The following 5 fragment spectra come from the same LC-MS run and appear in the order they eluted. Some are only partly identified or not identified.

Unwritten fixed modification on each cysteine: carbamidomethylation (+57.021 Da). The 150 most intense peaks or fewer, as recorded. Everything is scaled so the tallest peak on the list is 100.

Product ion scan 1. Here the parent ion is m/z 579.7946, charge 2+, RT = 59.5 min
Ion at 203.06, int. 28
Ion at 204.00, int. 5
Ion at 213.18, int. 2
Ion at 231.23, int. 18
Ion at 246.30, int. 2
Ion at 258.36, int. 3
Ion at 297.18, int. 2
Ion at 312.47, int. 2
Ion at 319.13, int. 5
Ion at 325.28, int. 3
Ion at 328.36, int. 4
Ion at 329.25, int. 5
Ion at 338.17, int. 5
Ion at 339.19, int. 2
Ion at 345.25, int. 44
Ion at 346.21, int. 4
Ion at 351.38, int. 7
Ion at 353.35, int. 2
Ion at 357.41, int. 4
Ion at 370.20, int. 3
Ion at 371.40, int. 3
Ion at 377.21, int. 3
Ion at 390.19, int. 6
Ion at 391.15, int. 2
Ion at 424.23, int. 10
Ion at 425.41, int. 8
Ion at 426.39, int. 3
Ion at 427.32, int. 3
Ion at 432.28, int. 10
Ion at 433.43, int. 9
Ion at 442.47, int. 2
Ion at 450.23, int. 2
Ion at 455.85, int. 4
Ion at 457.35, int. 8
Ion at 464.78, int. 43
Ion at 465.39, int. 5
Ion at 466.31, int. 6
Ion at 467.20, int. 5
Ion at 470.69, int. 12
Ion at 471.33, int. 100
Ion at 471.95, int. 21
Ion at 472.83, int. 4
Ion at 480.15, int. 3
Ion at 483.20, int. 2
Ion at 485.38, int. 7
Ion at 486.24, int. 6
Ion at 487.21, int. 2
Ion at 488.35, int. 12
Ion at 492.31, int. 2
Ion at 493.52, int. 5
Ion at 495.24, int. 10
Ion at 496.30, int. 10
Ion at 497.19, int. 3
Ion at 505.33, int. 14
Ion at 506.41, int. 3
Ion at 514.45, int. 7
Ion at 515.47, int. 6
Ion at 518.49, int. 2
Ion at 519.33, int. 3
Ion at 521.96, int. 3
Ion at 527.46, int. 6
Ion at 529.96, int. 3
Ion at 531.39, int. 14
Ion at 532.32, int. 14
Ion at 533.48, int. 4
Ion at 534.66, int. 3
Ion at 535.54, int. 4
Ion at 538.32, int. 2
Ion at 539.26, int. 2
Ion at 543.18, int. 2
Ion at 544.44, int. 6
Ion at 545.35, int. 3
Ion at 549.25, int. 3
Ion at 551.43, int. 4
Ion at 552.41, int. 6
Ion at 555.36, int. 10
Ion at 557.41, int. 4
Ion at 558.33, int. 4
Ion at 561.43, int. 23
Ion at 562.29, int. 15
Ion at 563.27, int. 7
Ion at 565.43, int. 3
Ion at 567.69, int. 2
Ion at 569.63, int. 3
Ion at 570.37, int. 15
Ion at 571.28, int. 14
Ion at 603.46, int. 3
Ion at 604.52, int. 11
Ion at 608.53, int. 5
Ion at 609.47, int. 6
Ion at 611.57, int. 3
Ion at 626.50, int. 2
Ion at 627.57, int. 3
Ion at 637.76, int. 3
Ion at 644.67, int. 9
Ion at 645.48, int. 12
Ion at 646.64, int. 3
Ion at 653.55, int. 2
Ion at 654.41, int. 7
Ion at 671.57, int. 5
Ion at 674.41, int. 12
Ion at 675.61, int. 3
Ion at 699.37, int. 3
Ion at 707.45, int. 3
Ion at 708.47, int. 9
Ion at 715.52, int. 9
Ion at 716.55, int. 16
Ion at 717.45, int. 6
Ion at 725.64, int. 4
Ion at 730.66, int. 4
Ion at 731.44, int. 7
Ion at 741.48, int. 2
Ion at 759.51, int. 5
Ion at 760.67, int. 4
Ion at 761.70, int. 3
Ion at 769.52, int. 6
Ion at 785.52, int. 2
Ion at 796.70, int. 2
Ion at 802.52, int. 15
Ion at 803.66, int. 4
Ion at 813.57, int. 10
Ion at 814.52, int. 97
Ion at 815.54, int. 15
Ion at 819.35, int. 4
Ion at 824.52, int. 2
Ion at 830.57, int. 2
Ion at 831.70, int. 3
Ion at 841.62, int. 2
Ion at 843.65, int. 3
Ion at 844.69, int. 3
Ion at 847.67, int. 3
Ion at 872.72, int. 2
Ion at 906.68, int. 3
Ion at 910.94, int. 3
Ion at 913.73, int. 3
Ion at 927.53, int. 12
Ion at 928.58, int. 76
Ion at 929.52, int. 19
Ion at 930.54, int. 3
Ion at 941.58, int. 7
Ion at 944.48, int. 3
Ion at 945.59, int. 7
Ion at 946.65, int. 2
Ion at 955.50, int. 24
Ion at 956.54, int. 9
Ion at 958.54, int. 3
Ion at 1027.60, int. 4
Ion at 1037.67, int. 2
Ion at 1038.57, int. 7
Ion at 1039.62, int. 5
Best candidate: MVNPLVDAN(+0.98)GK
Chance of being right: 99%
Theoretical neutral mass: 1157.5751 Da; Backbone bonds with an ion: 7 of 10; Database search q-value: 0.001; Organism: Myxococcus xanthus; Stretches of unproven order: P4-L5, A8-N9, G10-K11
Peaks accounted for:
  213.18 b2-18
  231.23 b2
  345.25 b3
  390.19 y4
  391.15 y4 13C
  424.23 b4-18
  464.78 y9^2
  505.33 y5
  506.41 y5 13C
  538.32 b5-17
  555.36 b5
  604.52 y6
  654.41 b6
  769.52 b7
  814.52 y8
  815.54 y8 13C
  927.53 a9
  928.58 y9
  929.52 y9 13C
  955.50 b9
  956.54 b9 13C
  1027.60 y10

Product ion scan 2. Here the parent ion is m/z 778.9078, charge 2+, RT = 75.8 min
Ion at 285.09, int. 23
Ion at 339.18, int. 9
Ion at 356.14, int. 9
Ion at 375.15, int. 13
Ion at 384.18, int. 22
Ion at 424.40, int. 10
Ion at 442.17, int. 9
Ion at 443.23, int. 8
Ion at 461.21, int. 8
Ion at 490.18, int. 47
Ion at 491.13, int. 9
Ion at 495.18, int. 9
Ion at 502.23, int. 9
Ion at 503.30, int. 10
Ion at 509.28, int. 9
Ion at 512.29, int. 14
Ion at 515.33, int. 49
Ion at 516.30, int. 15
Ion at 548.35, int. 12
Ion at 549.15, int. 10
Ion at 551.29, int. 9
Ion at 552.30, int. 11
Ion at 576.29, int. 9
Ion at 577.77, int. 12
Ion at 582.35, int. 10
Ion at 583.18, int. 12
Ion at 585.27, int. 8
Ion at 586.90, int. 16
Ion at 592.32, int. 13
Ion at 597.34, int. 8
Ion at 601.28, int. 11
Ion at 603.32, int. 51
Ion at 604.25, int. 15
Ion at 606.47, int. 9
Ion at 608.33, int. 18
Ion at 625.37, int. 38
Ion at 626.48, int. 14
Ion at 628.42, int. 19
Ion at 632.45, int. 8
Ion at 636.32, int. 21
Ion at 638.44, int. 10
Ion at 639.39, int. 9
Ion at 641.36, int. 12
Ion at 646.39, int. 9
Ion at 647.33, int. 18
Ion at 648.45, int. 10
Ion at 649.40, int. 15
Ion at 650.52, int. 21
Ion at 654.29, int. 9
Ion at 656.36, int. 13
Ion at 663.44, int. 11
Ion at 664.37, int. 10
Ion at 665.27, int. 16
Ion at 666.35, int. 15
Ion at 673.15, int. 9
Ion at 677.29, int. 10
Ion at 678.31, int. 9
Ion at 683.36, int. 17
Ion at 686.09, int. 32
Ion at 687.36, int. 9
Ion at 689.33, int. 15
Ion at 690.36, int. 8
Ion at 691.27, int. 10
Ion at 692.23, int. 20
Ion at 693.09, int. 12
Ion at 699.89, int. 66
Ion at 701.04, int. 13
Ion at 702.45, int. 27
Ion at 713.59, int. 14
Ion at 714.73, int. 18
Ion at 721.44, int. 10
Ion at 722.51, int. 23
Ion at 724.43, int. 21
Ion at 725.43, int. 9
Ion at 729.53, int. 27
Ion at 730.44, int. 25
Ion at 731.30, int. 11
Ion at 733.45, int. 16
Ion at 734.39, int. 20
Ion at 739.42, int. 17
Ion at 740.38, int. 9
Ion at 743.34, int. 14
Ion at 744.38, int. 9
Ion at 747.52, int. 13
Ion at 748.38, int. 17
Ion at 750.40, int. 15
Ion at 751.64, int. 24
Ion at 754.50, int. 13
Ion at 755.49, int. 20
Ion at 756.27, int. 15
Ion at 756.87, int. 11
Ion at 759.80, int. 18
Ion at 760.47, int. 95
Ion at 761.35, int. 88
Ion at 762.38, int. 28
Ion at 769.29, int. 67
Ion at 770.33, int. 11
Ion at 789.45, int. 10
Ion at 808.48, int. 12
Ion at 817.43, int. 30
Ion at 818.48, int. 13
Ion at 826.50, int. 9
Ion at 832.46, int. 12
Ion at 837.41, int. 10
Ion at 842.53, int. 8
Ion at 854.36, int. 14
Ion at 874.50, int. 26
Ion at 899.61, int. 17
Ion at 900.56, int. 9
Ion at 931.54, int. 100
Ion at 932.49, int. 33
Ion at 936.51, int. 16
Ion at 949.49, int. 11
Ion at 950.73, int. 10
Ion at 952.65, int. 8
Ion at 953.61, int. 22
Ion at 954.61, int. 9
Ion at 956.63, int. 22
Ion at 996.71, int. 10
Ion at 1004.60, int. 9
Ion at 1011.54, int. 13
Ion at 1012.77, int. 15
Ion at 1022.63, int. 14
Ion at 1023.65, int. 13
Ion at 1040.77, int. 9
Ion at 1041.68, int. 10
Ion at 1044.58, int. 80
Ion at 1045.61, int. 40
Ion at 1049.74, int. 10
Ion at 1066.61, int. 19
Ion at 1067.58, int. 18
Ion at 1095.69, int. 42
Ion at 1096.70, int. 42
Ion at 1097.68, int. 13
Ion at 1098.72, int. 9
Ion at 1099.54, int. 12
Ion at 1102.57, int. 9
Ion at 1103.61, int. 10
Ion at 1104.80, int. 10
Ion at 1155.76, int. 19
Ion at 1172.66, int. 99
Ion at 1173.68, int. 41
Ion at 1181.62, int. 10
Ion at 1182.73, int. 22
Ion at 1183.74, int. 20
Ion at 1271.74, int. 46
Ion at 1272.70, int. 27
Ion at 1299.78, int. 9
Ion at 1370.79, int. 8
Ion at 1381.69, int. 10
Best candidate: GQVVQLNDVLDEAR with an M+1 precursor
Chance of being right: 99%
Theoretical neutral mass: 1554.8002 Da; Backbone bonds with an ion: 11 of 13; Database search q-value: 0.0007; Organism: Myxococcus xanthus; Stretches of unproven order: G1-Q2, E12-A13
Peaks accounted for:
  375.15 y3
  384.18 b4
  490.18 y4
  491.13 y4 13C
  512.29 b5
  597.34 a6
  603.32 y5
  604.25 y5 13C
  608.33 b6-17
  625.37 b6
  626.48 b6 13C
  686.09 y12^2
  702.45 y6
  721.44 b7-18
  739.42 b7
  740.38 b7 13C
  769.29 parent-18^2
  817.43 y7
  818.48 y7 13C
  837.41 b8-17
  931.54 y8
  932.49 y8 13C
  936.51 b9-17
  953.61 b9
  954.61 b9 13C
  1044.58 y9
  1045.61 y9 13C
  1066.61 b10
  1172.66 y10
  1173.68 y10 13C
  1181.62 b11
  1271.74 y11
  1272.70 y11 13C
  1370.79 y12
  1381.69 b13

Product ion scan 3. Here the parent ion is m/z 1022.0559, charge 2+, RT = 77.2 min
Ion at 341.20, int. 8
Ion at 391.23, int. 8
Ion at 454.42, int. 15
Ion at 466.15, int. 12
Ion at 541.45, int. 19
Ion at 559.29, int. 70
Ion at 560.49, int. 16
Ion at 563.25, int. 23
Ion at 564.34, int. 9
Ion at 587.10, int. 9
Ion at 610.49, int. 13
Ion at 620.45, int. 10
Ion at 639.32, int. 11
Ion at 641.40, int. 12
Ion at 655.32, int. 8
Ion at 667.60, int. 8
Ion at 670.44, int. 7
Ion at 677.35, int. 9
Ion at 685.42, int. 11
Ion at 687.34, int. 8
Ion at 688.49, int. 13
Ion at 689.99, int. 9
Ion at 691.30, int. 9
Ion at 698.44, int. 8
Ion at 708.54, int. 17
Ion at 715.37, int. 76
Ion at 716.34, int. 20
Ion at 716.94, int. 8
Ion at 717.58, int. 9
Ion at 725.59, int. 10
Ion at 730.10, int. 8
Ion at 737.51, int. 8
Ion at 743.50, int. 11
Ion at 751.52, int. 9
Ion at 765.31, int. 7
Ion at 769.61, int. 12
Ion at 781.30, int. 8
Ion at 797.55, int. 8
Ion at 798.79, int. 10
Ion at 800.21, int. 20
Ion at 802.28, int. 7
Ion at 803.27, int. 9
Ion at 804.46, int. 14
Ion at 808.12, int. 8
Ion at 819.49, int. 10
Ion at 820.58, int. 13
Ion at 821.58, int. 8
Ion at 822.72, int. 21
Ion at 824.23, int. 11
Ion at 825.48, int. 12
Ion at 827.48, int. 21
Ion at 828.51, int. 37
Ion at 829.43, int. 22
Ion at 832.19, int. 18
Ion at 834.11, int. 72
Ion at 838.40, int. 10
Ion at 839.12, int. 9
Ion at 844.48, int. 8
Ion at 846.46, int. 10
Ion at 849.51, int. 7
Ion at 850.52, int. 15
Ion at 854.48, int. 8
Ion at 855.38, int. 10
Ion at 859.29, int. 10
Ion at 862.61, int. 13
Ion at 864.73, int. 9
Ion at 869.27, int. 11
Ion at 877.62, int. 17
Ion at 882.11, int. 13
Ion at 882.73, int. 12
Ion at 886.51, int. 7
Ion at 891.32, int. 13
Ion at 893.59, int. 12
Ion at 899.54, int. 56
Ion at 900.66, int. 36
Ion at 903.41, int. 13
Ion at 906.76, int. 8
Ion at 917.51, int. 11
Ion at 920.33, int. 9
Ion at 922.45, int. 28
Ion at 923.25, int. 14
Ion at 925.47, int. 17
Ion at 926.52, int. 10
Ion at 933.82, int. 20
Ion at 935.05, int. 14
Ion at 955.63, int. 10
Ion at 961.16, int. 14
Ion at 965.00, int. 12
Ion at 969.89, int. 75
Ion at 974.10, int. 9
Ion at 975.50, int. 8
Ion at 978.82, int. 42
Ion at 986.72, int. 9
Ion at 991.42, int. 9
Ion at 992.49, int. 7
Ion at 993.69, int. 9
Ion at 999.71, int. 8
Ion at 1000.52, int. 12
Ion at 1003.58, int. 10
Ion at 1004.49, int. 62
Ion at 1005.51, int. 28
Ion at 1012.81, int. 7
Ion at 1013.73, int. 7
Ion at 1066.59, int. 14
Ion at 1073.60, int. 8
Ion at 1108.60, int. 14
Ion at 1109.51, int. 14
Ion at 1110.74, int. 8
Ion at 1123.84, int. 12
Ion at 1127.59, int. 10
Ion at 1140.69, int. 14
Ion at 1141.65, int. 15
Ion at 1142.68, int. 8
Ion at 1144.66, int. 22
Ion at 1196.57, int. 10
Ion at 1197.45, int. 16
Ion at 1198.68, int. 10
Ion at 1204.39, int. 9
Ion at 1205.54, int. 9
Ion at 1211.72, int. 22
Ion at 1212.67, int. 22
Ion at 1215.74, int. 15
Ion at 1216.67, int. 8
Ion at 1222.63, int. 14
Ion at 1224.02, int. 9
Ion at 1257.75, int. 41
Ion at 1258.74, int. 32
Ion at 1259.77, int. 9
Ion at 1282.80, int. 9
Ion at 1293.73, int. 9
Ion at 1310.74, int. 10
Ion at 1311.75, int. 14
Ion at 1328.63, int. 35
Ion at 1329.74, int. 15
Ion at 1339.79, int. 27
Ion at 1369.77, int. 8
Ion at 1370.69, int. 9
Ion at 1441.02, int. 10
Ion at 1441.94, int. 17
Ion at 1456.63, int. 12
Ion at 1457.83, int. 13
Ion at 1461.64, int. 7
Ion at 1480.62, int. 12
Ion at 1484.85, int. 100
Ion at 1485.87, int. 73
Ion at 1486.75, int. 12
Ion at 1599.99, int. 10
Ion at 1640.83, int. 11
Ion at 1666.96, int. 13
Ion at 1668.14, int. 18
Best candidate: YVNPETGAAQLALRPATLAS
Chance of being right: 99%
Theoretical neutral mass: 2042.0797 Da; Backbone bonds with an ion: 10 of 19; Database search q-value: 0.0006; Stretches of unproven order: Y1-N3, P4-T6, Q10-L11, P15-A16, T17-S20
Peaks accounted for:
  391.23 y4
  559.29 y6
  560.49 y6 13C
  670.44 y14^2
  687.34 b6-17
  698.44 y7-17
  715.37 y7
  716.34 y7 13C
  828.51 y8
  829.43 y8 13C
  834.11 y17^2
  886.51 b9-17
  899.54 y9
  900.66 y9 13C
  903.41 b9
  1127.59 b11-17
  1140.69 y11
  1144.66 b11
  1211.72 y12
  1282.80 y13
  1328.63 b13
  1329.74 b13 13C
  1339.79 y14
  1484.85 b14
  1485.87 b14 13C
  1666.96 y17

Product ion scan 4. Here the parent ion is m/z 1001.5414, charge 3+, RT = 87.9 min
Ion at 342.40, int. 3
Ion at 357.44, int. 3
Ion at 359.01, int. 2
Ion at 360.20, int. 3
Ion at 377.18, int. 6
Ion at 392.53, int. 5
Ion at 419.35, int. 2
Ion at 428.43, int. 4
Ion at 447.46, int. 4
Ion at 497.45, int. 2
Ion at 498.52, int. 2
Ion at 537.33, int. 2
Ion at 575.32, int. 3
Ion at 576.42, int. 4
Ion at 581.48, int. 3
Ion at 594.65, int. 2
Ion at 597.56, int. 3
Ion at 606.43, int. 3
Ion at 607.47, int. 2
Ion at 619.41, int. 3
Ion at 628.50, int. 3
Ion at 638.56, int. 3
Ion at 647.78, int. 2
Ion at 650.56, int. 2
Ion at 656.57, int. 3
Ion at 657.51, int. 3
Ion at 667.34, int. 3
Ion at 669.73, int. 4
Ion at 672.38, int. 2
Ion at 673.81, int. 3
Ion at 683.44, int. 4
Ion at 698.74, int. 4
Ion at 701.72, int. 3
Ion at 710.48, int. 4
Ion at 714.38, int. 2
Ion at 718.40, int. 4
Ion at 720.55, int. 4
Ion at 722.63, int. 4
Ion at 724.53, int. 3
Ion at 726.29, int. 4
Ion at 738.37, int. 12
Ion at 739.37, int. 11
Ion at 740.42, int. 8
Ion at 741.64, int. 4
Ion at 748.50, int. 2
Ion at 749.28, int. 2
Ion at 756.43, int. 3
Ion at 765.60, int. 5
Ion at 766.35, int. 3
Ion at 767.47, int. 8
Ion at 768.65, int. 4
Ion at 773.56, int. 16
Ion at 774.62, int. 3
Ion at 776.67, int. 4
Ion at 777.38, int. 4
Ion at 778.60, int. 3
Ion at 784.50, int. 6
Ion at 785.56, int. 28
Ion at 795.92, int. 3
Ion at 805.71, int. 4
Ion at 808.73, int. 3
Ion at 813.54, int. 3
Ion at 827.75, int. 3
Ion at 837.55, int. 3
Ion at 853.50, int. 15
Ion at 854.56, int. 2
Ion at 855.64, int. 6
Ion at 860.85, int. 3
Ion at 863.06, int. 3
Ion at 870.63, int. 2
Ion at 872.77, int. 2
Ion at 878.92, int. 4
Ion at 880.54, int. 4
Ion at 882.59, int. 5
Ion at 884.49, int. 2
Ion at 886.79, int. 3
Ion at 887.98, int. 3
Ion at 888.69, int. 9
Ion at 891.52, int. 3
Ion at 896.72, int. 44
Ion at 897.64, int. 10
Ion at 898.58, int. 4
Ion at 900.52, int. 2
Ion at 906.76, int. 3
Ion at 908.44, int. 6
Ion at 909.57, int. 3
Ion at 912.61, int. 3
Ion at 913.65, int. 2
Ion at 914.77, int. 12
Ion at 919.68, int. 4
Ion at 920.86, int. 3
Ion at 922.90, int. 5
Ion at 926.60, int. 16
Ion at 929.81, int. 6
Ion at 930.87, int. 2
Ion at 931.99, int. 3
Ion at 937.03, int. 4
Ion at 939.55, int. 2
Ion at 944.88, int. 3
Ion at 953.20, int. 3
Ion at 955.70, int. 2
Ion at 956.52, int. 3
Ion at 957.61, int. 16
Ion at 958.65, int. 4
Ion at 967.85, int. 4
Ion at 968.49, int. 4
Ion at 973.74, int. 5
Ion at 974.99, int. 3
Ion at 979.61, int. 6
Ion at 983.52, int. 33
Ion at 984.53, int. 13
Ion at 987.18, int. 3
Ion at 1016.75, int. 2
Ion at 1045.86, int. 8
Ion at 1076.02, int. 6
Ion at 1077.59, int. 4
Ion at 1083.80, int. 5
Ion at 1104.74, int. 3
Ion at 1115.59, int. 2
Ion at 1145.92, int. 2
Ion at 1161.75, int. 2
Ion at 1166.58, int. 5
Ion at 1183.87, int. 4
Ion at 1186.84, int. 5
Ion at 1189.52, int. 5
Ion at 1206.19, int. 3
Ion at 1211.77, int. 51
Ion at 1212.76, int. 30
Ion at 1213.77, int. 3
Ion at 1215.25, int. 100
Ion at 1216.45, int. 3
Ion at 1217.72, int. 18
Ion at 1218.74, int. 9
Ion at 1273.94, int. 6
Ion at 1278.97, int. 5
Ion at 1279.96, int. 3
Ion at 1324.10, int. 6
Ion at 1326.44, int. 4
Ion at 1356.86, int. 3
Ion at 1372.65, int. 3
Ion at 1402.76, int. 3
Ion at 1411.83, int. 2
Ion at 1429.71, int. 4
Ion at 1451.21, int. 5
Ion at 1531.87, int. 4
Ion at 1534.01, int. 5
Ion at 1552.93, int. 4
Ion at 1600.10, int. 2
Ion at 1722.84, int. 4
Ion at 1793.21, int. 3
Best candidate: FLGEKPIEIRPVAPEDPFNPEAKAPIK
Chance of being right: 65%
Alternatives: FLGEKPIEIRPVAPEDPFNPEAQAPIK, probability 25%
More than one peptide fits the precursor and some of the fragments.
Peaks accounted for for the first candidate:
  357.44 y3
  428.43 y4
  672.38 b6
  738.37 y7-18
  767.47 b7-18
  768.65 b7-18 13C
  785.56 b7
  853.50 y8
  854.56 y8 13C
  896.72 b16^2
  914.77 b8
  1183.87 b10
  1211.77 y11
  1212.76 y11 13C
  1552.93 y14

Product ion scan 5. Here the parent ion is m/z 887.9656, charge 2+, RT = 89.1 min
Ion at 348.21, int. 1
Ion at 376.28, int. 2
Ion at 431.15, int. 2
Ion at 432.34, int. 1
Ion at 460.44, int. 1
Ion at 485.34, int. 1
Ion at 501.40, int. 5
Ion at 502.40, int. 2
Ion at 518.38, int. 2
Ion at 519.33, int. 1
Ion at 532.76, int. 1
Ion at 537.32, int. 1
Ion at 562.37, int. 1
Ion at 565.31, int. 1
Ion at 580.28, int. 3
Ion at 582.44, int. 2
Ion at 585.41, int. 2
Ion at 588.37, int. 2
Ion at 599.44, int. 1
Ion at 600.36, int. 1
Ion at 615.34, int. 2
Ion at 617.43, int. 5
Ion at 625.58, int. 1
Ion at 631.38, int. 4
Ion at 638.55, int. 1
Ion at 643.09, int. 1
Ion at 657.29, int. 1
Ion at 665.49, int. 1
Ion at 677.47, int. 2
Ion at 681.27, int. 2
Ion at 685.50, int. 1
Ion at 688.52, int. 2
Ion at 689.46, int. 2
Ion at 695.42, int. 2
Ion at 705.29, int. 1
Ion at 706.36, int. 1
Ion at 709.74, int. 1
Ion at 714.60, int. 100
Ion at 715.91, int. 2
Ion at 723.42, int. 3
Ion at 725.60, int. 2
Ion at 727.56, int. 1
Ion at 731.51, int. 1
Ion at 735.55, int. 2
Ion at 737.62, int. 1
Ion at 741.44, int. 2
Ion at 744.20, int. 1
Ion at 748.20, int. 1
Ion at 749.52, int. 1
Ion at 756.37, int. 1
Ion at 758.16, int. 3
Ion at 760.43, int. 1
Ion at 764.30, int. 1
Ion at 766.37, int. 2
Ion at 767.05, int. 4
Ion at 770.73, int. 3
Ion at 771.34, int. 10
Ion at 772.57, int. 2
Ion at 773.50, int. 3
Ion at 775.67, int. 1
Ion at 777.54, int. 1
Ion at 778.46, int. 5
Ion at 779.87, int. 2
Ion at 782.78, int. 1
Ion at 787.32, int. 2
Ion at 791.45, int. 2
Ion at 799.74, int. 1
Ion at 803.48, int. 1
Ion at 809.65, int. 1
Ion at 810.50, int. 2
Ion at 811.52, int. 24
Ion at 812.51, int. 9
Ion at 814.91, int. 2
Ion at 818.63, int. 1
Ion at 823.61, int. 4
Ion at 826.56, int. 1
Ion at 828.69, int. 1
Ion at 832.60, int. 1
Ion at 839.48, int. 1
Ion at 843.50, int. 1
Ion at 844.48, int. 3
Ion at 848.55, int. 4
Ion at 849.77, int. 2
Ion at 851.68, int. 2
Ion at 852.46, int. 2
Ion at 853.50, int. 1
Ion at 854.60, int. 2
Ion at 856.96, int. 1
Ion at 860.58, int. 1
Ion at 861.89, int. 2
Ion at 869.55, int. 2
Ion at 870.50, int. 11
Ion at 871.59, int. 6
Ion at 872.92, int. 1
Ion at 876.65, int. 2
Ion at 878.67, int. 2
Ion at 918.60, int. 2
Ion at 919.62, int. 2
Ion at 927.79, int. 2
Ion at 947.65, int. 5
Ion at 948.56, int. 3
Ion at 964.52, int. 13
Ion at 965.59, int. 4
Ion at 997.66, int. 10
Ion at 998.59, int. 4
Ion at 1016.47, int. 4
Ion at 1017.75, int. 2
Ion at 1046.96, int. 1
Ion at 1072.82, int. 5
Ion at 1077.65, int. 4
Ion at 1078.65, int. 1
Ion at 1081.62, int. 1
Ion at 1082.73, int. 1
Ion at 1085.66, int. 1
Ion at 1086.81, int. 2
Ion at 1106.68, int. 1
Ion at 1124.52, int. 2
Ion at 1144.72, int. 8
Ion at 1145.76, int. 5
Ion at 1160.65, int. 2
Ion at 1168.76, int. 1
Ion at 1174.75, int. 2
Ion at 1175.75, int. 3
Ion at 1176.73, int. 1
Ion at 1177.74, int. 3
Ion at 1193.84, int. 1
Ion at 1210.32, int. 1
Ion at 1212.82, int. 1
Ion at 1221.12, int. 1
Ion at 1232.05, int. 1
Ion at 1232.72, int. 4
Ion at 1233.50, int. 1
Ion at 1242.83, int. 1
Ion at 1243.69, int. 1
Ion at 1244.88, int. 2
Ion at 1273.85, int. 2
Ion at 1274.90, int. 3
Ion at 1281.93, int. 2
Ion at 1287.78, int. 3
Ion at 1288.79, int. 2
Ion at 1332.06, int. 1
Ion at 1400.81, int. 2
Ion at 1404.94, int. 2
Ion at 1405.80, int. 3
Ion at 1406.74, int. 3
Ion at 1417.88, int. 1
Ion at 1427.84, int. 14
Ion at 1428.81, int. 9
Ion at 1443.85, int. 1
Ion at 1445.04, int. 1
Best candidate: AYIPGEFWPVNPASVK
Chance of being right: 99%
Theoretical neutral mass: 1773.9090 Da; Backbone bonds with an ion: 7 of 15; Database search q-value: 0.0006; Organism: Myxococcus xanthus; Stretches of unproven order: A1-Y2, P4-E6, P9-V10, P12-K16
Peaks accounted for:
  501.40 y5
  615.34 y6
  631.38 b6
  714.60 y7 or y13^2
  771.34 y14^2
  778.46 b7
  811.52 y8
  812.51 y8 13C
  964.52 b8
  965.59 b8 13C
  997.66 y9
  998.59 y9 13C
  1144.72 y10
  1145.76 y10 13C
  1427.84 y13
  1428.81 y13 13C

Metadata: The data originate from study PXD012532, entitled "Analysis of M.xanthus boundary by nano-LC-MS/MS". The sample was obtained from Myxococcus xanthus DK 1622. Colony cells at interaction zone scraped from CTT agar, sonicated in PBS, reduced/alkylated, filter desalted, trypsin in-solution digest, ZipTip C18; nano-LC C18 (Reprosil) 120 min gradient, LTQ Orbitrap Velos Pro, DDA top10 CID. Sample details: strain: DK1622; material: colony cells from interaction zone; medium: CTT agar (1.5%); pairing: wild type with wild type (non-boundary); genotype: wild type. Digest: trypsin. Acquired on LTQ Orbitrap Velos with CID. MS2 resolution: low (0.5 m/z tolerance).